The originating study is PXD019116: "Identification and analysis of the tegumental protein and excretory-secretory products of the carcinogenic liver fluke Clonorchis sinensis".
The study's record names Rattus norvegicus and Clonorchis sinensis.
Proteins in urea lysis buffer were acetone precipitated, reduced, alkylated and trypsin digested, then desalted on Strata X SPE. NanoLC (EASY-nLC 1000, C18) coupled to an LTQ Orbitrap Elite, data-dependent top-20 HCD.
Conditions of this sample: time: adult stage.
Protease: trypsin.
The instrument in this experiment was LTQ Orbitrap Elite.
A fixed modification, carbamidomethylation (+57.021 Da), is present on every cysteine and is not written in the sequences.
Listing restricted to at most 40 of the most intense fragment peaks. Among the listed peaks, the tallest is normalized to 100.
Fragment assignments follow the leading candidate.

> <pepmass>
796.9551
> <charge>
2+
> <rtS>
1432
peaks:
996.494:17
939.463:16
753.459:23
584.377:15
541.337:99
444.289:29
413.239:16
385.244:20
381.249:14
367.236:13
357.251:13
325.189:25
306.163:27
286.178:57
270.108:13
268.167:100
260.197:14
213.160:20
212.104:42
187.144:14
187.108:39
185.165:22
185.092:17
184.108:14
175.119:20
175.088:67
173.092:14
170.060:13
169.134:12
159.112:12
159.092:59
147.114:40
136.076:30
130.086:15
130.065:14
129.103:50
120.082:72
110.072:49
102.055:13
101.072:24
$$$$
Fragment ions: 147.114 y1 +K | 260.197 y2 +L | 444.289 y4 +PS | 541.337 y5 +P | 996.494 y10 | 187.108 b2 +VS | 286.178 b3 +V | 385.244 b4 +V | 129.103 y1-H2O | 130.086 y1-NH3 | 268.167 b3-H2O | 367.236 b4-H2O | 159.112 a2 | 357.251 a4 | 212.104 int. GPG | 270.108 int. PGD | 102.055 E immonium
Leading candidate: VSVVIVGPGDEPPSLK [0.99]
PTMs: none; Elemental formula: C72H121N17O23; Explained intensity: 50%; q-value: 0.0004; Organism: Clonorchis sinensis